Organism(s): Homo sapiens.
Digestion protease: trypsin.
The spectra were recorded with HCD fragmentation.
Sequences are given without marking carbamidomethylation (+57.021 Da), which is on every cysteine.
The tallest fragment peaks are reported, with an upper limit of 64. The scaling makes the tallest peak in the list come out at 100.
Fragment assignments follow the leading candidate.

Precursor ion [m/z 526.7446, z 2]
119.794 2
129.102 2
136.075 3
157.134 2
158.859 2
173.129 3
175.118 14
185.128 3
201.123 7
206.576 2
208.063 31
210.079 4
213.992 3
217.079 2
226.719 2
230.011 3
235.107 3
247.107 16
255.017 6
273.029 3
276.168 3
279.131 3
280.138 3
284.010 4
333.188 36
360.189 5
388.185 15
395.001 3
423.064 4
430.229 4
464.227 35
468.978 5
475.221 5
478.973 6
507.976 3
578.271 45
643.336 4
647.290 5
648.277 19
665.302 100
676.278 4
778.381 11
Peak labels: 175.12 is y1, 276.17 is y2, 333.19 is y3, 464.23 is y4, 578.27 is y5, 665.30 is y6, 778.38 is y7, 388.19 is b3, 475.22 is b4, 647.29 is y6-H2O, 648.28 is y6-NH3, 247.11 is a2, 360.19 is a3, 173.13 is int. LS-CO, 201.12 is int. LS, 136.08 is imm Y
Match: [Gln->pyro-Glu]-QYLSNMGTR
Match confidence: almost certain
Calculated monoisotopic mass: 1051.4757 Da
Organism: Homo sapiens
Precursor neutral mass: 1051.475 Da
Order taken from the database: Q1-Y2